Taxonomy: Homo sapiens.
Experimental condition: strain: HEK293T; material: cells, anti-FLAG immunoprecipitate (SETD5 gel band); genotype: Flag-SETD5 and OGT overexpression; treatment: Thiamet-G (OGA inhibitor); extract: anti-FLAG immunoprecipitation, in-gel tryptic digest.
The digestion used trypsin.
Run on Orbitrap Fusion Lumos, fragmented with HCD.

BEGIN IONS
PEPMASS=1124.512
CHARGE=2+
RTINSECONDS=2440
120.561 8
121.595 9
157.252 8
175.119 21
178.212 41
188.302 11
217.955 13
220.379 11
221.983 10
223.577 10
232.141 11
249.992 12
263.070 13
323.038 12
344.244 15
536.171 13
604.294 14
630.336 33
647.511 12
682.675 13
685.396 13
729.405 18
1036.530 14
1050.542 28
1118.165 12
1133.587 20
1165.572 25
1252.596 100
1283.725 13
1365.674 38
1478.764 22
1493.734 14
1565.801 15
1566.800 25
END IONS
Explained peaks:
175.119 → y1+
263.070 → int. M[+15.9949]D
536.171 → b5+
630.336 → y6+
729.405 → y7+
1050.542 → y10+
1165.572 → y11+
1252.596 → y12+
1365.674 → y13+
1478.764 → y14+
1565.801 → y15+
1566.800 → y15+ 13C
Proposed peptide: GEM[+15.9949]DSFSLISDSAYVAQNAAR 99%
Mods: oxidation on M3
Matched intensity: 54%
From protein: Activating signal cointegrator 1 complex subunit 3 (ASCC3, Q8N3C0)
Order not shown by the fragments: G1-S5, S12-Y14, A16-A20